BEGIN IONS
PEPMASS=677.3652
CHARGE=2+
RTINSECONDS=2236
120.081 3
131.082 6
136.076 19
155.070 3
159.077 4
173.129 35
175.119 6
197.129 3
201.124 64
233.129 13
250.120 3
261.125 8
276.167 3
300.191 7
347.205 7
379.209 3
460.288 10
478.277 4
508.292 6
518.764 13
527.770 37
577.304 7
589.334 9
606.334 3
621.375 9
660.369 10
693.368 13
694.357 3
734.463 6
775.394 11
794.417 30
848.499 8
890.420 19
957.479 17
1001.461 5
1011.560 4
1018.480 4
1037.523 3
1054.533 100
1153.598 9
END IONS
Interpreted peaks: 175.119 [y1], 379.209 [y3], 478.277 [y4], 606.334 [y5], 693.368 [y6], 794.417 [y7], 957.479 [y8], 1054.533 [y9], 527.770 [y9^2+], 1153.598 [y10], 577.304 [y10^2+], 201.124 [b2], 300.191 [b3], 518.764 [y9-H2O^2+], 173.129 [a2], 197.129 [internal VP], 233.129 [internal PY-CO], 261.125 [internal PY], 120.081 [imm F], 136.076 [imm Y]
Ranked matches:
1) TVVPYTSQVFGR (confidence 99%)
Formula: C62H96N16O18
Calculated monoisotopic mass: 1352.7089 Da
Precursor error: +5.2 ppm
Matched intensity: 75%
Order not shown by the fragments: T1-V2, F10-G11

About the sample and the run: Digestion protease: trypsin. Recorded with HCD fragmentation (instrument: LTQ Orbitrap Elite).